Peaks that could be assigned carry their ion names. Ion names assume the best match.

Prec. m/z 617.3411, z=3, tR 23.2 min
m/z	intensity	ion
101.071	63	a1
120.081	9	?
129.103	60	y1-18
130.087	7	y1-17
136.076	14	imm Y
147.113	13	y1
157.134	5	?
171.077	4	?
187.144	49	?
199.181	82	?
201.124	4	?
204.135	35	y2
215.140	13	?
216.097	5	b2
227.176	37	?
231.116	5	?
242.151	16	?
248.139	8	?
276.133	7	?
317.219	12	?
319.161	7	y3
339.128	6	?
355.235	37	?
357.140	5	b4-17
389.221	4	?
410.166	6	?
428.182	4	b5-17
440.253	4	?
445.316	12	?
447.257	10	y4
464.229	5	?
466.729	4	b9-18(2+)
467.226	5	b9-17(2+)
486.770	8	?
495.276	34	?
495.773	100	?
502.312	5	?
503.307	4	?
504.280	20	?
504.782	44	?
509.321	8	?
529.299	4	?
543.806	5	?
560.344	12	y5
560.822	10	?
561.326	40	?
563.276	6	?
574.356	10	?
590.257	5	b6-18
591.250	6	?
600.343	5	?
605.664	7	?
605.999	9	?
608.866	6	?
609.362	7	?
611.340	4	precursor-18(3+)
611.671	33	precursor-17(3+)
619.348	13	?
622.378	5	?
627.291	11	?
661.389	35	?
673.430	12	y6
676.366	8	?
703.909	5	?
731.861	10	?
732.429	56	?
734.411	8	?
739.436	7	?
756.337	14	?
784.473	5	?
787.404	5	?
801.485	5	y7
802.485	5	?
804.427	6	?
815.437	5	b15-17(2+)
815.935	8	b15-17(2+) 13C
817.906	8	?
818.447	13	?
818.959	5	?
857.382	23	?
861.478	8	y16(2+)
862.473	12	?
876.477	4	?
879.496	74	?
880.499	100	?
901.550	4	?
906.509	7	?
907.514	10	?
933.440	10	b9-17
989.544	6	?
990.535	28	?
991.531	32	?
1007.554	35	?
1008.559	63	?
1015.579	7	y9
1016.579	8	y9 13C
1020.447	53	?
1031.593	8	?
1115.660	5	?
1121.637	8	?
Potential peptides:
1. QSGTAYKVDVQLLKDGK, probability 0.99
Modifications: none | Molecular formula: C81H136N22O27 | Theoretical neutral mass: 1848.9945 Da | Precursor error: +3.7 ppm | Matched intensity: 21% | Bond coverage: 10 of 16 | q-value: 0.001 | Source protein: S-layer protein (slp, Q6M088) | Measured neutral mass: 1849.001 Da | Order not shown by the fragments: G3-V8, D9-V10
Probable second peptide in the scan: LLQFASEKLGK [z=2] - b2 227.176, y3 317.219, b3 355.235, y4 445.316, y5 574.356, y6 661.389, y7 732.429, y8 879.496, y9 1007.554

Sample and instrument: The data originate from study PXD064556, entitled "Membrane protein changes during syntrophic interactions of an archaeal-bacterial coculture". Species listed for the study: Nitratidesulfovibrio vulgaris str. Hildenborough and Methanococcus maripaludis S2. Sample conditions: treatment: monoculture; material: whole cells; medium: CCMA medium, anaerobic, 37 °C; time: stationary phase. Proteins were digested with trypsin. The instrument in this experiment was Orbitrap Exploris 480; ions were fragmented by HCD.